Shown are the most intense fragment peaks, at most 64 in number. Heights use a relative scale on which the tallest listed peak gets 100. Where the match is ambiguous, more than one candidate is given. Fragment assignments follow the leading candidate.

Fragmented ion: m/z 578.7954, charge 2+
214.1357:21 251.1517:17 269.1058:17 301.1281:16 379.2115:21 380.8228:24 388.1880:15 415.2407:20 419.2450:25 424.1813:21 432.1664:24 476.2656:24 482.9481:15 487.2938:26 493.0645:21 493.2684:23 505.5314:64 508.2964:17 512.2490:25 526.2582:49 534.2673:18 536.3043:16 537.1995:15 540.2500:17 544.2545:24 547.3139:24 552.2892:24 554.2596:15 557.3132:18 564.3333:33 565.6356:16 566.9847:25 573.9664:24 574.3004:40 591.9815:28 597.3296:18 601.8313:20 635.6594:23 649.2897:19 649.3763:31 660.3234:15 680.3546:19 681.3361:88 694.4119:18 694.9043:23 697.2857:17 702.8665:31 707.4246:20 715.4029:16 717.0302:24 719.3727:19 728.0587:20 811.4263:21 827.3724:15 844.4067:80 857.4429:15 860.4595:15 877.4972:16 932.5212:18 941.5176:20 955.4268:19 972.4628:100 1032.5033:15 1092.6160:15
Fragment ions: 419.2450 -> y_3; 534.2673 -> y_4; 681.3361 -> y_5; 827.3724 -> y_6-NH3; 844.4067 -> y_6; 955.4268 -> y_7-NH3; 972.4628 -> y_7
Likeliest peptide: AIQYFDLMR
Match probability: 0.99
Other possibilities: none found
Modifications: none
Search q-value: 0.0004
Taxon: Flavobacterium johnsoniae
Order taken from the database: A1-I2, L7-R9

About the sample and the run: Sample source (organism): Flavobacterium johnsoniae. The sample: medium: CYE medium. The protein sample was treated with trypsin for digestion. The measurements were made on timsTOF Pro.